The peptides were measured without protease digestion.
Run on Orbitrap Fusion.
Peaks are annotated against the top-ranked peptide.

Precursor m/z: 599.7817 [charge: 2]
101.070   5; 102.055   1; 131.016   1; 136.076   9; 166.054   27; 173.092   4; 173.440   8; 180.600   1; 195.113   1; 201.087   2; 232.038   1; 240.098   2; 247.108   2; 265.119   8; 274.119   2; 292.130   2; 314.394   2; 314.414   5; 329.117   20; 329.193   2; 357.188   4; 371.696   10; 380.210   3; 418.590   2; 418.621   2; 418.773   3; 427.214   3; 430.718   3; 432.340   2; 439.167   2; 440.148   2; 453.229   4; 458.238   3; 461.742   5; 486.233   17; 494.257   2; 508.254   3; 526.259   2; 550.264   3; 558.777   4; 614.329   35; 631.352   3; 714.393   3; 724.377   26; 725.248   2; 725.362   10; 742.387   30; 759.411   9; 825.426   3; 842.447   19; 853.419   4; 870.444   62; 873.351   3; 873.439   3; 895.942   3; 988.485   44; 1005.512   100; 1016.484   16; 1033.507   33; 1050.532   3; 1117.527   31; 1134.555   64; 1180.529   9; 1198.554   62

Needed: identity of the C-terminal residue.
That is methionine (M).

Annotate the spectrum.
y1+ +M[Oxidation] at 166.054 | y2+ +Y at 329.117 | b2+ +AE at 201.087 | b3+ +R at 357.188 | b4+ +E at 486.233 | b5+ +K at 614.329 | b6+ +Q at 742.387 | b6++ at 371.696 | b7+ +Q at 870.444 | b8+ +Y at 1033.507 | y2-CH4SO+ at 265.119 | y3-H2O+ at 439.167 | y3-NH3+ at 440.148 | b6-H2O+ at 724.377 | b6-NH3+ at 725.362 | b7-NH3+ at 853.419 | b7-NH3++ at 427.214 | b8-NH3+ at 1016.484 | b8-H2O++ at 508.254 | a2+ at 173.092 | a3+ at 329.193 | a4+ at 458.238 | a6+ at 714.393 | a7+ at 842.447 | a8+ at 1005.512 | parent+ at 1198.554 | int. QY at 292.130 | imm(Q) at 101.070 | imm(E) at 102.055 | imm(Y) at 136.076

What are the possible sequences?
AEREKQQYM[Oxidation]
Confidence: 99%

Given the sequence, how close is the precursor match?
m/z calculated: 599.7797. Resulting error: +3.4 ppm.

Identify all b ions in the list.
b2, b3, b4, b5, b6, b7 and b8.